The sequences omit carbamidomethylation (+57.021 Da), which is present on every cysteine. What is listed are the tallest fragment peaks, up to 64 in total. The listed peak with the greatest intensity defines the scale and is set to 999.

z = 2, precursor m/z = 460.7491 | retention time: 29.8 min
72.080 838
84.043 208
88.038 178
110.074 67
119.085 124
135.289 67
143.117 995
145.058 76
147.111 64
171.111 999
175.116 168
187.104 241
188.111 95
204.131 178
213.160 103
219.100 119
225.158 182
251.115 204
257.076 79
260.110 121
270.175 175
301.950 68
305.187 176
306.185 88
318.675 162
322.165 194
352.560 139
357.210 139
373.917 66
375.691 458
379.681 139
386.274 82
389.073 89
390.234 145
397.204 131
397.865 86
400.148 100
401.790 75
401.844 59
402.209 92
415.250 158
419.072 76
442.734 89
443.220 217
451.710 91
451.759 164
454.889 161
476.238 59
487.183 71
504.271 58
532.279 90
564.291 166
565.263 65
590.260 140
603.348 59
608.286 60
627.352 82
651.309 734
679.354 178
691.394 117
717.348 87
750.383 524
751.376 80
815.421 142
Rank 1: GLVSCVTGK
ID confidence: almost certain, 98%
Runners-up: none in contention
Modified residues: only the fixed ones; Molecular formula: C38H69N11O13S; Monoisotopic mass: 919.4797 Da; Protein match: NADP-dependent glyceraldehyde-3-phosphate dehydrogenase (L484_014472, W9R5Q7); Position in protein: 216-224; Residues whose order the peaks leave open: G1-L2, C5-V6
Interpreted peaks: 147.111 = y1, 204.131 = y2, 305.187 = y3, 564.291 = y5, 651.309 = y6, 750.383 = y7, 375.691 = y7 2+, 171.111 = b2, 270.175 = b3, 357.210 = b4, 717.348 = b7, 187.104 = y2-NH3, 143.117 = a2, 72.080 = Imm-V

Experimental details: Sample species: Morus alba. Proteins were cut into peptides with trypsin. Note that the data were acquired on 6550 iFunnel Q-TOF LC/MS with CID fragmentation.